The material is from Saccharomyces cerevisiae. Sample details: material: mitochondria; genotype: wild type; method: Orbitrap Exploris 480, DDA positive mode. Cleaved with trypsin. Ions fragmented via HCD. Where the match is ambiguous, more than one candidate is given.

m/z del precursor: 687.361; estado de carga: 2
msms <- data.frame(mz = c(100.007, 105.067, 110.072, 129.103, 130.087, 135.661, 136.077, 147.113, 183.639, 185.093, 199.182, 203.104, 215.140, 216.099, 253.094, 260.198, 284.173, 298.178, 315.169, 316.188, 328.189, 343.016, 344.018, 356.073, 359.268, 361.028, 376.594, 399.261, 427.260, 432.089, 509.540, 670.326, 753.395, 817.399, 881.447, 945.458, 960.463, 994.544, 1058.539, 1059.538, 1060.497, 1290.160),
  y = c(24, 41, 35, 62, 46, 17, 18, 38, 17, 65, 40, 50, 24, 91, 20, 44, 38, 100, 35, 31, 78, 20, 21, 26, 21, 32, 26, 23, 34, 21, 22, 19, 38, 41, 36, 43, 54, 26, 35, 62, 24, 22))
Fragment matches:
  147.113 y1
  284.173 y2
  817.399 y7
  945.458 y8
  1058.539 y9
  203.104 b2
  316.188 b3
  129.103 y1-18
  130.087 y1-17
  753.395 y7-64
  994.544 y9-64
  185.093 b2-18
  298.178 b3-18
  110.072 H immonium
Possible peptides:
1. TTLIQSAM[Oxidation]IDHK (high, 99%)
Elemental formula: C58H100N16O20S | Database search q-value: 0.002 | From protein: Uncharacterized mitochondrial carrier YFR045W (YFR045W, P43617) | Location: 125-136 | Organism: Saccharomyces cerevisiae